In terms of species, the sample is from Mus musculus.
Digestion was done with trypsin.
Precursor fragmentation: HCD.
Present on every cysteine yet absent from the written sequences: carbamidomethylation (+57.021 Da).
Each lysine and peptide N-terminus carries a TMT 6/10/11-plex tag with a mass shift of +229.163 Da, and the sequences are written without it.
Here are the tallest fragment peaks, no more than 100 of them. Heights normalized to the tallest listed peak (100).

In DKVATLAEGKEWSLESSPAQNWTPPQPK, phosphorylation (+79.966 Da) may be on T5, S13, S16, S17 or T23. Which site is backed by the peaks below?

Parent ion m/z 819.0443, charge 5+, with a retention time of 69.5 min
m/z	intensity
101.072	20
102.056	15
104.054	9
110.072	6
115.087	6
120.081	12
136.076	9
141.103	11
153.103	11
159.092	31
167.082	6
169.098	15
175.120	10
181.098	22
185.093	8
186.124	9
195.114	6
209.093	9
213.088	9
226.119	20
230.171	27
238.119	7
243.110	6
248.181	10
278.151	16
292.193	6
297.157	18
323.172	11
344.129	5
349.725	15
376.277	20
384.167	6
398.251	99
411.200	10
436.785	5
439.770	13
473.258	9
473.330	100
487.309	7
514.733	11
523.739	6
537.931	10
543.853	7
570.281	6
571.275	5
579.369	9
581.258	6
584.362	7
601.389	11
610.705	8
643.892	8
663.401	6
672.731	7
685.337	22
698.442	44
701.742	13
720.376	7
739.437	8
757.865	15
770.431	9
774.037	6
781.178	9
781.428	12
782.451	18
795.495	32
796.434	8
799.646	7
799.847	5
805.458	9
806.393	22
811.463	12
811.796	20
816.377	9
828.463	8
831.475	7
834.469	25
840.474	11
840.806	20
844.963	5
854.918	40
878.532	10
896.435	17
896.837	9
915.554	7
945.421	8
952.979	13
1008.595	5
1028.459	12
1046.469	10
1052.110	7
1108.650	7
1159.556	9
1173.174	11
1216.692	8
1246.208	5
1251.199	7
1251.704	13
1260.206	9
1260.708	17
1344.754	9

The residue carrying it is T23: DKVATLAEGKEWSLESSPAQNWT(ph)PPQPK. Fits T23, not S17: b17^3 at 840.474 and b17^2 at 1260.206. b16^3 at 811.463, b17^3 at 840.474 and b17^2 at 1260.206 can be matched with the modification on T23, but not with it on S16. The site that agrees with b13^3 at 701.742, b15^3 at 782.451 and b16^3 at 811.463 is T23 and not S13.

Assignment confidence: 0.85
Next best: DKVATLAEGKEWSLESS(ph)PAQNWTPPQPK, probability 0.10
Labelled peaks, taking the likeliest candidate:
101.072 imm. Q
102.056 imm. E
141.103 internal PA-28
159.092 imm. W
167.082 internal SP-18
169.098 internal PA
185.093 internal SP
195.114 internal PP
226.119 internal PQ
230.171 intact tag
243.110 internal QN
297.157 internal PAQ
323.172 internal PPQ
349.725 y4^2
376.277 y1
398.251 y5^2
411.200 internal PAQN
436.785 b4^2
439.770 y6-98^2
473.330 y2
487.309 b5^2
543.853 b6^2
579.369 b7^2
584.362 y3-17
601.389 y3
610.705 b11^3
643.892 b8^2
663.401 b9-18^2
672.731 b12^3
698.442 y4
701.742 b13^3
739.437 b14^3
781.428 y12-98^2
782.451 b15^3
795.495 y5
811.463 b16^3
811.796 b16^3 13C
840.474 b17^3
840.806 b17^3 13C
878.532 y6-98
915.554 b11^2
1008.595 b12^2
1052.110 b13^2
1108.650 b14^2
1173.174 b15^2
1216.692 b16^2
1251.199 b17-18^2
1251.704 b17-17^2
1260.206 b17^2
1260.708 b17^2 13C